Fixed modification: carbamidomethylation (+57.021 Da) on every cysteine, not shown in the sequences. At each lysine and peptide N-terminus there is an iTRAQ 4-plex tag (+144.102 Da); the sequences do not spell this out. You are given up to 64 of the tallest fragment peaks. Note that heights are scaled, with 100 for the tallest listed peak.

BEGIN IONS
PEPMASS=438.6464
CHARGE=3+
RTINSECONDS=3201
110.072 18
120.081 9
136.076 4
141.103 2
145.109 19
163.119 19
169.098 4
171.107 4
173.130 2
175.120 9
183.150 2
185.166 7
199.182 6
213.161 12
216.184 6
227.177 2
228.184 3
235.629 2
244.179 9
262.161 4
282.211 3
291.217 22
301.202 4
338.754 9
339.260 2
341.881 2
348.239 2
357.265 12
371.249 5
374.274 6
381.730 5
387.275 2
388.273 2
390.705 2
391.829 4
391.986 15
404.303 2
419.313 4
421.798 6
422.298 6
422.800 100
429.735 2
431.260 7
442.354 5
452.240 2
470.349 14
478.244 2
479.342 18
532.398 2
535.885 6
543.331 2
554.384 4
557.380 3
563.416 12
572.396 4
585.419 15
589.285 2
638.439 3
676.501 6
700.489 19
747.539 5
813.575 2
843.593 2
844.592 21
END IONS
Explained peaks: internal-PA-CO at 141.103 | whole tag at 145.109 | internal-PA at 169.098 | internal-LL-CO at 199.182 | a(1) at 216.184 | internal-LL at 227.177 | b(1) at 244.179 | y(2)²⁺ at 282.211 | y(1) at 291.217 | y(3)²⁺ at 338.754 | y(3)²⁺ M+1 at 339.260 | b(2) at 357.265 | y(4)²⁺ at 374.274 | y(5)²⁺ at 422.800 | a(3) at 442.354 | b(3) at 470.349 | y(6)²⁺ at 479.342 | y(7)²⁺ at 535.885 | internal-PAIK at 554.384 | y(2) at 563.416 | b(5) at 638.439 | y(3) at 676.501 | y(4) at 747.539 | y(5) at 844.592
First choice: VLLPAIKK [high, 99%]
PTMs: only the fixed ones
Calculated monoisotopic mass: 1312.9172 Da
Share of listed intensity explained: 57%
From protein: HEAT repeat-containing protein 1 (HEATR1, Q9H583)
Taxon: Homo sapiens
Observed mass: 1312.917 Da
Order taken from the database: none

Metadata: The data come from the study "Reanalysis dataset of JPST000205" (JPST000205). Source organism: Homo sapiens. The sample: strain: HCT116; material: cells; health: colorectal cancer; itraq mix: metastatic clone (116, 117) vs non-metastatic parent clone (114, 115). Protease used: trypsin. The measurements were made on LTQ Orbitrap Velos.